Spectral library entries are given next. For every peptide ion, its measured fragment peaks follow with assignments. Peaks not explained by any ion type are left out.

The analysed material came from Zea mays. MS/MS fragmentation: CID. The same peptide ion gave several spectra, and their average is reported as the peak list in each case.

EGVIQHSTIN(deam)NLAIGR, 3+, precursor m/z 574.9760
232.135 7 y2
345.218 37 y3
381.207 9 b4-H2O
416.254 100 y4
529.337 50 y5
597.782 7 b11^2
598.814 16 y11^2
626.353 7 y6-NH3
643.378 40 y6
645.321 13 b12-H2O^2
646.321 15 b6-H2O
653.836 11 y12-H2O^2
662.842 9 y12^2
710.872 8 y13-NH3^2
719.383 28 y13^2
733.352 12 b7-H2O
741.378 27 y7-NH3
751.358 7 b7
758.404 92 y7
768.917 12 y14^2
797.427 15 y15^2
834.398 50 b8-H2O
852.408 20 b8
871.487 18 y8
947.479 22 b9-H2O
965.490 8 b9
972.534 9 y9
1059.564 13 y10
1062.507 13 b10-H2O
1176.547 17 b11-H2O
1194.561 8 b11
Estimated confidence: 98%

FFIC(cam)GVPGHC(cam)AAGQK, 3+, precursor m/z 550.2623
267.144 24 a2
295.139 13 b2
317.121 14 int C(cam)GV
331.140 15 int IC(cam)G
463.211 35 y9^2
523.196 5 int PGHC(cam)A
541.256 6 y11^2
594.242 7 int PGHC(cam)AA
621.269 49 y12^2
634.288 18 y6
677.811 19 y13^2
751.343 10 y14^2
771.349 8 y7
828.364 12 y8
925.420 100 y9
1081.503 8 y11
Estimated confidence: 99%

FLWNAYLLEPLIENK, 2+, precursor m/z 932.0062
301.124 21 int WN
373.167 17 y3-NH3
390.193 24 y3
447.236 19 b3
503.272 26 y4
561.274 23 b4
598.345 16 y5-H2O
615.285 18 b5-NH3
632.310 60 b5
713.407 100 y6
778.344 24 b6-NH3
793.404 12 y13-NH3^2
795.370 30 b6
801.918 27 y13^2
802.420 30 y13^2 iso1
824.440 14 y7-H2O
842.450 76 y7
891.429 19 b7-NH3
908.455 23 b7
923.484 19 prec-NH3^2
955.532 70 y8
1021.540 21 b8
1068.619 44 y9
1231.685 33 y10
Estimated confidence: 99%

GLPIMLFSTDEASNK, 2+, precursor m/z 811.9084
268.160 7 b3
342.178 8 int PIM
348.182 4 y3
353.247 4 a4
381.242 9 b4
419.217 4 y4
484.287 6 a5
512.281 21 b5
548.260 5 y5
597.369 7 a6
602.328 7 int PIMLF
625.365 24 b6
663.286 8 y6
689.359 3 int PIMLFS
717.840 4 y13-H2O^2
718.339 4 y13-NH3^2
726.845 100 y13^2
744.436 4 a7
764.332 14 y7
772.431 13 b7
851.362 38 y8
859.462 4 b8
998.429 44 y9
1111.512 25 y10
1242.551 17 y11
1355.636 3 y12
1452.684 3 y13
Estimated confidence: 99%